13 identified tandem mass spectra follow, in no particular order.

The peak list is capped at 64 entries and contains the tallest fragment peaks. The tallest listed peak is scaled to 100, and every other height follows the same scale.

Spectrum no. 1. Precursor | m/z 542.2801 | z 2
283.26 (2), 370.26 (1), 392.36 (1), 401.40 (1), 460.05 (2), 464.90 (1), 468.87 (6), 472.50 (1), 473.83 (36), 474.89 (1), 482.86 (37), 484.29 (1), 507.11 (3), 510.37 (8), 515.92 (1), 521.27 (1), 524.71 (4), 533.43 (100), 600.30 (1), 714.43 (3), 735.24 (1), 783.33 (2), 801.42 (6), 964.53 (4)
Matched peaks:
  283.26 y2 +YT
  370.26 y3 +S
  714.43 b4
  801.42 b5 +S
  964.53 b6 +Y
  783.33 b5-18
  533.43 parent-18^2+
Top candidate: [+229.1629]-EQLNSYT - 0.95
PTMs: a TMT 6/10/11-plex tag on the N-terminus
Calculated monoisotopic mass: 1082.5447 Da
Intensity explained: 52%
Bond coverage: 3 of 6
From protein: Neuronal membrane glycoprotein M6-b (Gpm6b, P35803)

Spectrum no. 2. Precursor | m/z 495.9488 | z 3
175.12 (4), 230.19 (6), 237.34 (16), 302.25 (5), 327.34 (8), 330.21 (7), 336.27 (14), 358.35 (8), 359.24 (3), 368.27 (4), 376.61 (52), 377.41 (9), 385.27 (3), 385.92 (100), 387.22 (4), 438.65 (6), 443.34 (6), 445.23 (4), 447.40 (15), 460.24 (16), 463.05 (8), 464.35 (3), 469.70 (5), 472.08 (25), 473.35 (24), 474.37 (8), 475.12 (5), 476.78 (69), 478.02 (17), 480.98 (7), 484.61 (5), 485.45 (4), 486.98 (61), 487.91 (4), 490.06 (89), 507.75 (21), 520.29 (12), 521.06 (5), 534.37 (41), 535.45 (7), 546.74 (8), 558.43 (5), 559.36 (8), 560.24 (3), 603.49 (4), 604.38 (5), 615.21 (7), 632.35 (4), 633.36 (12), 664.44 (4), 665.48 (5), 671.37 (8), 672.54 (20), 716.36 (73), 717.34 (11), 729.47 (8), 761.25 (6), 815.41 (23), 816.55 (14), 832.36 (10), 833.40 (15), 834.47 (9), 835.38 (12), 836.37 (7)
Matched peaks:
  447.40 y2 +AK[+229.1629]
  534.37 y3 +S
  671.37 y4 +H
  336.27 y4^2+
  385.92 y5^2+ +V
  443.34 y6^2+ +D
  507.75 y7^2+ +E
  716.36 b4
  815.41 b5 +V
  476.78 b6^2+ +H
  520.29 b7^2+ +S
  376.61 y8^3+ or y1
  490.06 parent-18^3+
  535.45 y3 iso1
  717.34 b4 iso1
  816.55 b5 iso1
Top candidate: [+229.1629]-ELEDVHSAK[+229.1629] - 0.99
PTMs: a TMT 6/10/11-plex tag on the N-terminus and a TMT 6/10/11-plex tag on K9
Calculated monoisotopic mass: 1484.8241 Da
Intensity explained: 56%
Bond coverage: 6 of 8
From protein: Elongator complex protein 4 (Elp4, Q9ER73)

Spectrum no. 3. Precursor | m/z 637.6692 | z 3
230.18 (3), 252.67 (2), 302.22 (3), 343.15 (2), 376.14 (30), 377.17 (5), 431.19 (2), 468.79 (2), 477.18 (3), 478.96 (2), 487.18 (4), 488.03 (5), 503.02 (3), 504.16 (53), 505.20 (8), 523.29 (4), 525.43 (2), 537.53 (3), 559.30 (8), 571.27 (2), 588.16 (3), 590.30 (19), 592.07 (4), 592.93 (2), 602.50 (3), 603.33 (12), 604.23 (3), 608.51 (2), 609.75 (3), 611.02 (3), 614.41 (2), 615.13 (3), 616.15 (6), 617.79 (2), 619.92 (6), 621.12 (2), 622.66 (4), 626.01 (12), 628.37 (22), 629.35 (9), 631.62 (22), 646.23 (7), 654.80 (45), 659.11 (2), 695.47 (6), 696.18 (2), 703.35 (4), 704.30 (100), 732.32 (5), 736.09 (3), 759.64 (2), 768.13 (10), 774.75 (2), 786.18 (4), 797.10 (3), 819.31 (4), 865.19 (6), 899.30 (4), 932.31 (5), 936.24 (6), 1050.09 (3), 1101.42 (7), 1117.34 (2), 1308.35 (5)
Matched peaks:
  376.14 y1 +K[+229.1629]
  504.16 y2 +Q
  603.33 y3 +V
  732.32 y4 +E
  488.03 y6^2+ +NE
  588.16 y8^2+ +EA
  736.09 b4
  865.19 b5 +E
  936.24 b6 +A
  590.30 b8^2+ +NE
  1308.35 b9 +E
  654.80 b9^2+
  704.30 b10^2+ +V
  768.13 b11^2+ +Q
  487.18 y2-17
  631.62 parent-18^3+
  377.17 y1 iso1
  505.20 y2 iso1
  604.23 y3 iso1
Top candidate: [+229.1629]-MFDLEANEEVQK[+229.1629] - 0.99
PTMs: a TMT 6/10/11-plex tag on the N-terminus and a TMT 6/10/11-plex tag on K12
Calculated monoisotopic mass: 1909.9861 Da
Intensity explained: 65%
Bond coverage: 7 of 11
From protein: A-type potassium channel modulatory protein DPP6 (Dpp6, Q9Z218)

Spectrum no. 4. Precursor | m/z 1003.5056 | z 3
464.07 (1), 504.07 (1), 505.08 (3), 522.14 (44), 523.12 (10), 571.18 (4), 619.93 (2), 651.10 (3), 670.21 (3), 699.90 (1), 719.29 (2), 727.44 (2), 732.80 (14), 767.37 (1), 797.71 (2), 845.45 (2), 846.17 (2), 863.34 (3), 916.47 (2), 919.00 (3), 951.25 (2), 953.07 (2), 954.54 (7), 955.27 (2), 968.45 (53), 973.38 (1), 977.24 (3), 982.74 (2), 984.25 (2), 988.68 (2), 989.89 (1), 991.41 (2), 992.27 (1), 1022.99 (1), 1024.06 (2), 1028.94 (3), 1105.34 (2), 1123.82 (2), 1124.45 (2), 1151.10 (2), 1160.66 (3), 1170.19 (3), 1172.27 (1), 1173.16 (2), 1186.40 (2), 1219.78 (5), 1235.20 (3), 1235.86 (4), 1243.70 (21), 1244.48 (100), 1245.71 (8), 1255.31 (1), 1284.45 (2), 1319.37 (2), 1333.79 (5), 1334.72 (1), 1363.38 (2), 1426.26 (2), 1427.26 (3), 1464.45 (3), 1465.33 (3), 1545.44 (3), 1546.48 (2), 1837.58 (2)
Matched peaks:
  522.14 y4
  1170.19 y19^2+
  1219.78 y20^2+ +V
  1333.79 y22^2+ +VE
  571.18 b3 +[+229.1629]-LVE
  670.21 b4 +V
  1464.45 b11
  732.80 b11^2+
  919.00 b14^2+ +PQF
  1244.48 b19^2+
  505.08 y4-17
  523.12 y4 iso1
  1465.33 b11 iso1
Top candidate: [+229.1629]-LVEVGPEREPEPQFPFQYDPSYR - 0.99
PTMs: a TMT 6/10/11-plex tag on the N-terminus
Calculated monoisotopic mass: 3007.4919 Da
Intensity explained: 52%
Bond coverage: 6 of 22
From protein: G-protein coupled receptor-associated sorting protein 1 (Gprasp1, Q5U4C1)

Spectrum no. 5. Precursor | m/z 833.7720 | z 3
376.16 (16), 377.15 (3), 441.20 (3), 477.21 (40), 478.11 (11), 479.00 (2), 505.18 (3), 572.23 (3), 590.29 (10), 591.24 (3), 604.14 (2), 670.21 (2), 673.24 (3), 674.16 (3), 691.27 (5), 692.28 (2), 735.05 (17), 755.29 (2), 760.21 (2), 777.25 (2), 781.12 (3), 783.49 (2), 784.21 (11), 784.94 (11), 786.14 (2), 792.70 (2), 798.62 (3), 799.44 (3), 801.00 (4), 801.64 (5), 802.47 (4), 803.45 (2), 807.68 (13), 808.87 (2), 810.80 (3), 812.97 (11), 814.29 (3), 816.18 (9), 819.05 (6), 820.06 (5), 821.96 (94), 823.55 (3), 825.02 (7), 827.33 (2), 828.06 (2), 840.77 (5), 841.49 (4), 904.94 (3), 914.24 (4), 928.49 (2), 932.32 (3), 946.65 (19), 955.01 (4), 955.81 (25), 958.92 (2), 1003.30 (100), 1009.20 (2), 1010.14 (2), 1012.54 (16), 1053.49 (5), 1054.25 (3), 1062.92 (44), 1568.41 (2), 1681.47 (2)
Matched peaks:
  376.16 y1 +K[+229.1629]
  477.21 y2 +T
  590.29 y3 +L
  691.27 y4 +T
  505.18 b2 +[+229.1629]-QF
  735.05 b10^2+
  784.21 b11^2+ +V
  840.77 b12^2+ +L
  904.94 b13^2+ +Q
  955.81 b14^2+ +T
  1062.92 b16^2+ +LT
  946.65 b14-18^2+
  1003.30 b15-18^2+
  1053.49 b16-18^2+
  377.15 y1 iso1
  478.11 y2 iso1
  591.24 y3 iso1
  692.28 y4 iso1
Top candidate: [+229.1629]-QFPEDYSDQEVLQTLTK[+229.1629] - 0.99
PTMs: a TMT 6/10/11-plex tag on the N-terminus and a TMT 6/10/11-plex tag on K17
Calculated monoisotopic mass: 2498.2946 Da
Intensity explained: 55%
Bond coverage: 8 of 16
From protein: DENN domain-containing protein 1A (Dennd1a, Q8K382)

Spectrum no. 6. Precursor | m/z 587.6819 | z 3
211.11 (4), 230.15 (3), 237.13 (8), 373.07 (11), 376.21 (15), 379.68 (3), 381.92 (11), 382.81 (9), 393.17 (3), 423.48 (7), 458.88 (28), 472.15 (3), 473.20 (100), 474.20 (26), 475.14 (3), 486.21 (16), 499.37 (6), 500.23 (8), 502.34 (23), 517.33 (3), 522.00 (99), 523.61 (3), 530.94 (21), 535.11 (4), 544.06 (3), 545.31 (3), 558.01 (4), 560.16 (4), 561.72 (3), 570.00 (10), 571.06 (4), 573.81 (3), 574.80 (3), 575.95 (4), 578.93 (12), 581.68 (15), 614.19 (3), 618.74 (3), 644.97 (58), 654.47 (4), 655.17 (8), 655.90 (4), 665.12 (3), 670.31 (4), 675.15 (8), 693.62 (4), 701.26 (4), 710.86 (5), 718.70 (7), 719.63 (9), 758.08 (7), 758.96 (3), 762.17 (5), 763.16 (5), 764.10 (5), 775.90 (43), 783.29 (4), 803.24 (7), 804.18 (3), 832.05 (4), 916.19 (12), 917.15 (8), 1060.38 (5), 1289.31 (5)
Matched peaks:
  376.21 y1 +K[+229.1629]
  473.20 y2 +P
  237.13 y2^2+
  701.26 y4 +LD
  379.68 y5^2+ +G
  675.15 b4
  803.24 b5 +Q
  916.19 b6 +I
  458.88 b6^2+
  502.34 b7^2+ +S
  1060.38 b8 +G
  530.94 b8^2+
  644.97 b10^2+ +LD
  522.00 b8-18^2+
  581.68 parent-18^3+
  474.20 y2 iso1
  804.18 b5 iso1
  917.15 b6 iso1
Top candidate: [+229.1629]-FQAVQISGLDPK[+229.1629] - 0.99
PTMs: a TMT 6/10/11-plex tag on the N-terminus and a TMT 6/10/11-plex tag on K12
Calculated monoisotopic mass: 1760.0238 Da
Intensity explained: 61%
Bond coverage: 7 of 11
From protein: Peptide deformylase, mitochondrial (Pdf, S4R2K0)

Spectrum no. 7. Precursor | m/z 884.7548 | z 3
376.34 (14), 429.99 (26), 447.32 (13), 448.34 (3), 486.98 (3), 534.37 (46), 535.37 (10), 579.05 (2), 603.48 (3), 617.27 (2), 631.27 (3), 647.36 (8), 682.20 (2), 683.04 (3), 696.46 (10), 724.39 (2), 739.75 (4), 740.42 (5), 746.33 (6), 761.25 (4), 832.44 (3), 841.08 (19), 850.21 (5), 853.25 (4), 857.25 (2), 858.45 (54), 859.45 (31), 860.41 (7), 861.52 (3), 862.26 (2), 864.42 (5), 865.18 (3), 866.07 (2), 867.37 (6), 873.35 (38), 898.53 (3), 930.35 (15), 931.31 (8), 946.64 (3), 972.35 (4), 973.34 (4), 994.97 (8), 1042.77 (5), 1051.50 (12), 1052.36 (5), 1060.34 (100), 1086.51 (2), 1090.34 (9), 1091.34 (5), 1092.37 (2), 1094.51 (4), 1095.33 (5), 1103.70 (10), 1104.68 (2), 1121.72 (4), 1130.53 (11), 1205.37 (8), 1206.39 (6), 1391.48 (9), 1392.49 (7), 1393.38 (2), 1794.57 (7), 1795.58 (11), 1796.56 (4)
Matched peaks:
  376.34 y1 +K[+229.1629]
  447.32 y2 +A
  534.37 y3 +S
  647.36 y4 +I
  761.25 y5 +N
  858.45 y6 +P
  972.35 y7 +N
  631.27 y10^2+ +SDS
  724.39 y11^2+ +W
  617.27 b3 +[+229.1629]-EEE
  746.33 b4 +E
  930.35 b6 +LA
  1090.34 b7 +C[+57.0215]
  1205.37 b8 +D
  1391.48 b9 +W
  696.46 b9^2+
  739.75 b10^2+ +S
  841.08 b12^2+ +DS
  1794.57 b13 +N
  1060.34 b16^2+ +PNI
  1103.70 b17^2+ +S
  1094.51 b17-18^2+
  448.34 y2 iso1
  535.37 y3 iso1
  931.31 b6 iso1
  1091.34 b7 iso1
  1206.39 b8 iso1
  1392.49 b9 iso1
Top candidate: [+229.1629]-EEEELAC[+57.0215]DWSDSNPNISAK[+229.1629] - 0.99
PTMs: a TMT 6/10/11-plex tag on the N-terminus, carbamidomethylation on C7 and a TMT 6/10/11-plex tag on K19
Calculated monoisotopic mass: 2651.2427 Da
Intensity explained: 62%
Bond coverage: 14 of 18
From protein: Microtubule-actin cross-linking factor 1, isoforms 1/2/3/4 (Macf1, Q9QXZ0)

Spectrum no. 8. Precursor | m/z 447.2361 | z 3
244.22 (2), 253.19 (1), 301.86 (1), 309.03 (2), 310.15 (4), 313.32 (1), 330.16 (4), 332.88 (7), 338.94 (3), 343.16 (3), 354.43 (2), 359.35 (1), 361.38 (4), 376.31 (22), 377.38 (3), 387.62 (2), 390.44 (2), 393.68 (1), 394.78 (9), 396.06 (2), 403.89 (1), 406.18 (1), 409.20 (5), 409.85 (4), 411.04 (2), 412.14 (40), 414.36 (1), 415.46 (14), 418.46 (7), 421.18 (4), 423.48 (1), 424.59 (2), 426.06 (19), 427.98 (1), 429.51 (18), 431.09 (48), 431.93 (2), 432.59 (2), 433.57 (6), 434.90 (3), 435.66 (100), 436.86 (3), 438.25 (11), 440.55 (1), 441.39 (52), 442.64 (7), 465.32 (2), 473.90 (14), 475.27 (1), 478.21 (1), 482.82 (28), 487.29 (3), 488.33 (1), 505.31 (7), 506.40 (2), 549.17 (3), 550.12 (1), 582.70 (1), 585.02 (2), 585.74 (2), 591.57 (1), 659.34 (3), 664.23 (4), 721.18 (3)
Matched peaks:
  376.31 y1 +K[+229.1629]
  549.17 b3 +[+229.1629]-TM[+15.9949]A
  664.23 b4 +D
  721.18 b5 +G
  482.82 b7^2+ +NE
  487.29 y2-18
  473.90 b7-18^2+
  441.39 parent-18^3+
  377.38 y1 iso1
  488.33 y2-18 iso1
Top candidate: [+229.1629]-TM[+15.9949]ADGNEK[+229.1629] - 0.99
PTMs: a TMT 6/10/11-plex tag on the N-terminus, oxidation on M2 and a TMT 6/10/11-plex tag on K8
Calculated monoisotopic mass: 1338.6855 Da
Intensity explained: 26%
Bond coverage: 4 of 7
From protein: 14-3-3 protein eta (Ywhah, P68510)

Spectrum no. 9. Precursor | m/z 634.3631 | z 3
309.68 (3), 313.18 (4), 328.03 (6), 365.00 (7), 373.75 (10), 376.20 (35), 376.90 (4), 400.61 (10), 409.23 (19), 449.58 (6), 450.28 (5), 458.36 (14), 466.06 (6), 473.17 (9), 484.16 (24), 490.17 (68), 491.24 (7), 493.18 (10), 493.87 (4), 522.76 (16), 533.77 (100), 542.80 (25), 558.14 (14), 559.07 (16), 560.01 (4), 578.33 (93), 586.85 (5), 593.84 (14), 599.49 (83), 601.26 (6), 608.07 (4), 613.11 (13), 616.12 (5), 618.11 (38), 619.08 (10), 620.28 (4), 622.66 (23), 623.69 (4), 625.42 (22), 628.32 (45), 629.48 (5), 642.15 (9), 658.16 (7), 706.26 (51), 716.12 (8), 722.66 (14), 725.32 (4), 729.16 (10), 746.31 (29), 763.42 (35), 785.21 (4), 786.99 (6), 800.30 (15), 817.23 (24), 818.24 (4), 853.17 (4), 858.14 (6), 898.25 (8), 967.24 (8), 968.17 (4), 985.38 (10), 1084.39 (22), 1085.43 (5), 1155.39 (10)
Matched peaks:
  376.20 y1 +K[+229.1629]
  490.17 y2 +N
  618.11 y3 +Q
  309.68 y3^2+
  746.31 y4 +Q
  373.75 y4^2+
  817.23 y5 +A
  409.23 y5^2+
  559.07 b3 +[+229.1629]-ESL
  785.21 b5 +PE
  898.25 b6 +L
  985.38 b7 +S
  1084.39 b8 +V
  542.80 b8^2+
  1155.39 b9 +A
  578.33 b9^2+
  642.15 b10^2+ +Q
  706.26 b11^2+ +Q
  763.42 b12^2+ +N
  473.17 y2-17
  601.26 y3-17
  729.16 y4-17
  800.30 y5-17
  967.24 b7-18
  484.16 b7-18^2+
  533.77 b8-18^2+
  493.18 b7^2+ or y7-18^2+
  628.32 parent-18^3+
  491.24 y2 iso1
  560.01 b3 iso1
  619.08 y3 iso1
  818.24 y5 iso1
  968.17 b7-18 iso1
  1085.43 b8 iso1
Top candidate: [+229.1629]-ESLPELSVAQQNK[+229.1629] - 0.99
PTMs: a TMT 6/10/11-plex tag on the N-terminus and a TMT 6/10/11-plex tag on K13
Calculated monoisotopic mass: 1900.0671 Da
Intensity explained: 70%
Bond coverage: 9 of 12
From protein: COP9 signalosome complex subunit 7b (Cops7b, Q8BV13)

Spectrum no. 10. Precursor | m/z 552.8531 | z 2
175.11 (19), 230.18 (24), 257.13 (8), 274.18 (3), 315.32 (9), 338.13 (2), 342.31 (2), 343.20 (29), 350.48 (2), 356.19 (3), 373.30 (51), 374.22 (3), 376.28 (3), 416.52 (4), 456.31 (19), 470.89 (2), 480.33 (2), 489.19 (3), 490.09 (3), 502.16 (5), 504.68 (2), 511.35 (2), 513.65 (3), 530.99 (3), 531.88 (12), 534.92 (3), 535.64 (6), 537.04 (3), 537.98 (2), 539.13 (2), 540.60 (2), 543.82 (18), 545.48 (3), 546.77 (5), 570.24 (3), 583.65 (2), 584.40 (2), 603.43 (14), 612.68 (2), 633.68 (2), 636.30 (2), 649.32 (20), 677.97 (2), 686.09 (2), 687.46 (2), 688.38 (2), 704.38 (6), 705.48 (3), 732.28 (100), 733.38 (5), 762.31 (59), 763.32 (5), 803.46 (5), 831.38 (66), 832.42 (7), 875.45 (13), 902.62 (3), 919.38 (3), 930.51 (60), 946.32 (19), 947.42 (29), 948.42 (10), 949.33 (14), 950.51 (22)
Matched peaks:
  175.11 y1 +R
  274.18 y2 +V
  373.30 y3 +V
  502.16 y4 +E
  649.32 y5 +F
  762.31 y6 +L
  343.20 b1 +[+229.1629]-I
  456.31 b2 +L
  603.43 b3 +F
  732.28 b4 +E
  831.38 b5 +V
  930.51 b6 +V
  257.13 y2-17
  356.19 y3-17
  315.32 a1
  704.38 a4
  803.46 a5
  902.62 a6
  543.82 parent-18^2+
  374.22 y3 iso1
  733.38 b4 iso1
  763.32 y6 iso1
  832.42 b5 iso1
Top candidate: [+229.1629]-ILFEVVR - 0.98
PTMs: a TMT 6/10/11-plex tag on the N-terminus
Calculated monoisotopic mass: 1103.6906 Da
Intensity explained: 70%
Bond coverage: 6 of 6

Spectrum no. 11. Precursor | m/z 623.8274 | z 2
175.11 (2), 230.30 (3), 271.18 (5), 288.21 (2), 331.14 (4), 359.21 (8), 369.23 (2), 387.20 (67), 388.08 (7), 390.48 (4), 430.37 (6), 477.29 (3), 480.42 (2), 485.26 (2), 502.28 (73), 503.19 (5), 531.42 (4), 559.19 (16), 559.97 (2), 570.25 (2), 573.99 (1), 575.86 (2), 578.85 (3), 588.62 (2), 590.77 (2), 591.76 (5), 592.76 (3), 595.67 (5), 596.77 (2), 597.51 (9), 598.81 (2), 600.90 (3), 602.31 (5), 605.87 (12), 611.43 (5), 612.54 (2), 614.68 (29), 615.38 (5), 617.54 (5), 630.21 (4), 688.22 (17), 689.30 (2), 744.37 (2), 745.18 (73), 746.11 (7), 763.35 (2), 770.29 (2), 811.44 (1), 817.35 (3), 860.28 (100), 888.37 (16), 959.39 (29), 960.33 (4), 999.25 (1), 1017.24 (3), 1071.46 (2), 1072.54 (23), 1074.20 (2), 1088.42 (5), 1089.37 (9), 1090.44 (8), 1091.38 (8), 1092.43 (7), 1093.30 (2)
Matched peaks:
  387.20 y3 +VLR
  502.28 y4 +D
  688.22 y6 +AD
  817.35 y7 +E
  888.37 y8 +A
  359.21 b1 +[+229.1629]-E
  559.19 b3 +AE
  630.21 b4 +A
  745.18 b5 +D
  860.28 b6 +D
  959.39 b7 +V
  1072.54 b8 +L
  271.18 y2-17
  369.23 y3-18
  331.14 a1
  602.31 a4
  614.68 parent-18^2+
  388.08 y3 iso1
  503.19 y4 iso1
  689.30 y6 iso1
  746.11 b5 iso1
  960.33 b7 iso1
Top candidate: [+229.1629]-EAEADDVLR - 0.99
PTMs: a TMT 6/10/11-plex tag on the N-terminus
Calculated monoisotopic mass: 1245.6404 Da
Intensity explained: 76%
Bond coverage: 8 of 8
From protein: Voltage-dependent N-type calcium channel subunit alpha-1B (Cacna1b, O55017)

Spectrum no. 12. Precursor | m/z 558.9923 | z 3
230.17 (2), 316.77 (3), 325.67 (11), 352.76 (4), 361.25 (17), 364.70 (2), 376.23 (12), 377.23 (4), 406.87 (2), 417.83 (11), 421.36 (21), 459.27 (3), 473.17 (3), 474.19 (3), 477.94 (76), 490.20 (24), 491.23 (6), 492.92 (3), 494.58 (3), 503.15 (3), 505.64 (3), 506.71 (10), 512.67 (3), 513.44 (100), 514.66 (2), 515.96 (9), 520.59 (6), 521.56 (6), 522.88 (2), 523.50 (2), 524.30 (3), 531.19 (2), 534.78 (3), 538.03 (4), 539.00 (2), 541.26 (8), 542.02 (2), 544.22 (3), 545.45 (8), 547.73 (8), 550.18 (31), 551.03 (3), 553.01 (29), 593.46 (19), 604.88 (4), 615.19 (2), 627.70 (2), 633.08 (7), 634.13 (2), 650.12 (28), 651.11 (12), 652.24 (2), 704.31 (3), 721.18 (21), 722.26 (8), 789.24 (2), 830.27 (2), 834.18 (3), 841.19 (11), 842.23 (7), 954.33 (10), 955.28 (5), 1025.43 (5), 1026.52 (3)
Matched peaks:
  376.23 y1 +K[+229.1629]
  490.20 y2 +N
  650.12 y3 +C[+57.0215]
  325.67 y3^2+
  721.18 y4 +A
  361.25 y4^2+
  834.18 y5 +I
  417.83 y5^2+
  474.19 y6^2+ +L
  615.19 b4
  841.19 b6 +LL
  421.36 b6^2+
  954.33 b7 +I
  477.94 b7^2+
  1025.43 b8 +A
  513.44 b8^2+
  593.46 b9^2+ +C[+57.0215]
  553.01 parent-18^3+
  377.23 y1 iso1
  491.23 y2 iso1
  651.11 y3 iso1
  722.26 y4 iso1
  842.23 b6 iso1
  955.28 b7 iso1
  1026.52 b8 iso1
Top candidate: [+229.1629]-NSPSLLIAC[+57.0215]NK[+229.1629] - 0.99
PTMs: a TMT 6/10/11-plex tag on the N-terminus, carbamidomethylation on C9 and a TMT 6/10/11-plex tag on K11
Calculated monoisotopic mass: 1673.9540 Da
Intensity explained: 72%
Bond coverage: 7 of 10
From protein: Signal recognition particle receptor subunit beta (Srprb, P47758)

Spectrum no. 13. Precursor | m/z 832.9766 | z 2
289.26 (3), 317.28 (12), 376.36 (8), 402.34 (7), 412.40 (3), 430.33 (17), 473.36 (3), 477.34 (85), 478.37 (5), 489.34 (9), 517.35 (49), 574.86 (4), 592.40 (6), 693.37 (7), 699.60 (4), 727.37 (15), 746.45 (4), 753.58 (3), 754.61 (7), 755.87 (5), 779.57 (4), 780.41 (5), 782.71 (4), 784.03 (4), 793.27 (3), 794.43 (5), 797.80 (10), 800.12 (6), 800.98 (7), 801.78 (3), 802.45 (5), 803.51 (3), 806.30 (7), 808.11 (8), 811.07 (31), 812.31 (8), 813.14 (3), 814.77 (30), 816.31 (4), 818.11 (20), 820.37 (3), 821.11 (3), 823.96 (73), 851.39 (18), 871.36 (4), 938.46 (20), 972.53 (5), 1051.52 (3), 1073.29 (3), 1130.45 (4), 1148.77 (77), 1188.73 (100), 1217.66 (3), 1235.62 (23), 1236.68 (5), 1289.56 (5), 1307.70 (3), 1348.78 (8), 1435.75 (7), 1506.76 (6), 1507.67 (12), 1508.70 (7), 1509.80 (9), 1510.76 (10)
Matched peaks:
  376.36 y1 +K[+229.1629]
  477.34 y2 +T
  592.40 y3 +D
  693.37 y4 +T
  794.43 y5 +T
  851.39 y6 +G
  938.46 y7 +S
  1051.52 y8 +L
  1148.77 y9 +P
  574.86 y9^2+
  1235.62 y10 +S
  1348.78 y11 +L
  317.28 b1 +[+229.1629]-S
  430.33 b2 +L
  517.35 b3 +S
  727.37 b5 +PL
  814.77 b6 +S
  871.36 b7 +G
  972.53 b8 +T
  1188.73 b10 +TD
  1289.56 b11 +T
  1217.66 y10-18
  412.40 b2-18
  289.26 a1
  402.34 a2
  489.34 a3
  699.60 a5
  823.96 parent-18^2+
  478.37 y2 iso1
  1236.68 y10 iso1
Top candidate: [+229.1629]-SLSPLSGTTDTK[+229.1629] - 0.99
PTMs: a TMT 6/10/11-plex tag on the N-terminus and a TMT 6/10/11-plex tag on K12
Calculated monoisotopic mass: 1663.9398 Da
Intensity explained: 73%
Bond coverage: 11 of 11
From protein: Apoptotic chromatin condensation inducer in the nucleus (Acin1, Q9JIX8)

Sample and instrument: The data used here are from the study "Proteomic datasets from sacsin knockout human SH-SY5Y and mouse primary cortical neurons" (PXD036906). Sample source (organism): Mus musculus. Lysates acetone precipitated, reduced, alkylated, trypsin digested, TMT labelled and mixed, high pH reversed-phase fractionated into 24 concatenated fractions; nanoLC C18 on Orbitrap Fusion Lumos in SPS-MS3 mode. The proteins underwent trypsin digestion. Fragmented by CID. Low-resolution MS/MS; allow 0.5 m/z on fragment masses.